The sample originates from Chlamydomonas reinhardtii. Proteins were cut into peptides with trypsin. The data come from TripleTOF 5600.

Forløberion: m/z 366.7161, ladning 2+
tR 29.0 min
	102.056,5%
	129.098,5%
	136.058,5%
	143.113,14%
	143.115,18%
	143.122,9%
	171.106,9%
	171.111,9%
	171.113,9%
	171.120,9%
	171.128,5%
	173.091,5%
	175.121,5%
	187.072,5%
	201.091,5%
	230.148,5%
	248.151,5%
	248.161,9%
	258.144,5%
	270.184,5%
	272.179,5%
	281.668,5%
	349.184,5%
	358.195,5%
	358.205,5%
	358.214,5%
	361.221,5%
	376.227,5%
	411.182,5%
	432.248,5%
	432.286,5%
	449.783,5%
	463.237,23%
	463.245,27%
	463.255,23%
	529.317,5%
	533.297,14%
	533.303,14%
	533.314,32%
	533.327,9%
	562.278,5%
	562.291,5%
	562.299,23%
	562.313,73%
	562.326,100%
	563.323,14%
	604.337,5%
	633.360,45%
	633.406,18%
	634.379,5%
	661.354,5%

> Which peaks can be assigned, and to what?
* 248.161 = y2 +TK
* 376.227 = y3 +Q
* 463.255 = y4 +S
* 562.313 = y5 +V
* 281.668 = y5 2+
* 633.360 = y6 +A
* 171.113 = b2 +VA
* 270.184 = b3 +V
* 230.148 = y2-H2O
* 358.214 = y3-H2O
* 143.115 = a2
* 358.205 = precursor-NH3 2+
* 258.144 = int(AVS)

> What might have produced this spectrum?
VAVSQTK
Confidence: 0.85
Alternative assignments: none

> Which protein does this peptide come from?
Uncharacterized protein (CHLRE_06g272850v5, A8HVP7), residues 94 to 100.